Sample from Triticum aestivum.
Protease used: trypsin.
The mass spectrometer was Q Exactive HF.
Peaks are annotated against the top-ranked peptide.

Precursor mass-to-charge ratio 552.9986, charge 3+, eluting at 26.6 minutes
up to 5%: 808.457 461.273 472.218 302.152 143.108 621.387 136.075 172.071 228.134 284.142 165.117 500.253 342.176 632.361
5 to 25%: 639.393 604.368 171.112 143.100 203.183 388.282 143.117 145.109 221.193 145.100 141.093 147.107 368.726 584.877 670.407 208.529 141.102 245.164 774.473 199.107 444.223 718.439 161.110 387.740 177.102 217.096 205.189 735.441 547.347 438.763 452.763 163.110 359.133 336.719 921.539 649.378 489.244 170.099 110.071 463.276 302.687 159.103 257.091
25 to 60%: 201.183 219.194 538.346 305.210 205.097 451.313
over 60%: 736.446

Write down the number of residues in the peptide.
The peptide has 10 residues.

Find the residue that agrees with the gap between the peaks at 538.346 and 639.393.
A residue mass of 101.048, that of threonine (T), matches the observed gap of 101.047.

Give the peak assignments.
451.31 y1, 538.35 y2, 639.39 y3, 736.45 y4, 368.73 y4 2+, 584.88 y5 2+, 670.41 y7 2+, 205.10 b2, 489.24 b5, 921.54 b6, 461.27 b6 2+, 621.39 y3-H2O, 718.44 y4-H2O, 472.22 b5-NH3, 452.76 b6-NH3 2+, 177.10 a2, 228.13 internal-GLG, 342.18 internal-GLGN, 604.37 internal-GNK[+304.2054], 305.21 whole tag

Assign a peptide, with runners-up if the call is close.
FGLGNK[+304.2054]PTSK[+304.2054] (0.99)

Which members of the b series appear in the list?
b2, b5 and b6.